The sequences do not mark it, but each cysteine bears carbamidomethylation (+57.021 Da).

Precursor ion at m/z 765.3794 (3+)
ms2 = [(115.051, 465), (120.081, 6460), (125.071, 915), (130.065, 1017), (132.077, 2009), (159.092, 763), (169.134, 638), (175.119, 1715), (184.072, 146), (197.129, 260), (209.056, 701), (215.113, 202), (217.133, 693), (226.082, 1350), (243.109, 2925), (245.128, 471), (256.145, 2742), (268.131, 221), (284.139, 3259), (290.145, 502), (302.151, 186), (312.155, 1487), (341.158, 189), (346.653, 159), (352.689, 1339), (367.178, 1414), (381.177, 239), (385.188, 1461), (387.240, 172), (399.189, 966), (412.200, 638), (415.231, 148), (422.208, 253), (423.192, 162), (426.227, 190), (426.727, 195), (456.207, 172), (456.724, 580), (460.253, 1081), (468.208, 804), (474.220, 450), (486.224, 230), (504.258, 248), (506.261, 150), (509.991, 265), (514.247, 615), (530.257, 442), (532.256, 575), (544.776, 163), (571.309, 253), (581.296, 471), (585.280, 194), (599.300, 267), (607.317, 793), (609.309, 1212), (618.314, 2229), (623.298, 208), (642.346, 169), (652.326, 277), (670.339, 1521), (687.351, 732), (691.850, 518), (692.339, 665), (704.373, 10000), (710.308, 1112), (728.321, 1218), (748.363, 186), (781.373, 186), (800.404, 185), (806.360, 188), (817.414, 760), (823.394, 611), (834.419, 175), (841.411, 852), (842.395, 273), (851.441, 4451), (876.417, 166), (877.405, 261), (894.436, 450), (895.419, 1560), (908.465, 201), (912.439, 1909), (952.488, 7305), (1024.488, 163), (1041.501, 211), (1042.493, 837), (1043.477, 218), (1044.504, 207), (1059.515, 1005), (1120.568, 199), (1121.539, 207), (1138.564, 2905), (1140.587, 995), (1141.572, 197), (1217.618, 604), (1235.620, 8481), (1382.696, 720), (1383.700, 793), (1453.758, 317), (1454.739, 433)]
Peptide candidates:
1. NQPVDSSLAFPWTFPFGIDR (prob. 0.99)
Elemental formula: C108H152N26O30; Calculated monoisotopic mass: 2293.1168 Da; Precursor mass error: -0.2 ppm; Matched intensity: 81%; Bond coverage: 14 of 19; Species: Homo sapiens
Fragment annotation: 120.08 -> F immonium, 159.09 -> W immonium, 169.13 -> int(PV-CO), 175.12 -> y_1, 197.13 -> int(PV), 215.11 -> a_2, 217.13 -> int(FP-CO), 226.08 -> b_2-NH3, 243.11 -> b_2, 245.13 -> int(FP), 256.15 -> int(PW-CO), 284.14 -> int(PW), 290.15 -> y_2, 302.15 -> int(PFG), 312.16 -> int(PVD), 352.69 -> y_6^2+, 367.18 -> int(PWT-H2O), 385.19 -> int(PWT), 399.19 -> int(PVDS), 415.23 -> int(PFGI), 422.21 -> b_4-NH3, 426.23 -> y_7^2+, 426.73 -> y_7^2+ isotope, 460.25 -> y_4, 532.26 -> int(FPWT), 599.30 -> int(PVDSSL), 607.32 -> y_5, 609.31 -> y_10-H2O^2+, 618.31 -> y_10^2+, 652.33 -> y_17^3+, 687.35 -> y_6-NH3, 691.85 -> y_11^2+, 704.37 -> y_6, 710.31 -> b_7-H2O, 728.32 -> b_7, 823.39 -> b_8-H2O, 834.42 -> y_7-NH3, 841.41 -> b_8, 851.44 -> y_7, 894.44 -> b_9-H2O, 895.42 -> b_9-NH3, 912.44 -> b_9, 952.49 -> y_8, 1041.50 -> b_10-H2O, 1042.49 -> b_10-NH3, 1059.52 -> b_10, 1120.57 -> y_9-H2O, 1121.54 -> y_9-NH3, 1138.56 -> y_9, 1217.62 -> y_10-H2O, 1235.62 -> y_10, 1382.70 -> y_11, 1383.70 -> y_11 isotope

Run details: Species: Homo sapiens. Digestion protease: trypsin. The experiment used HCD for fragmentation.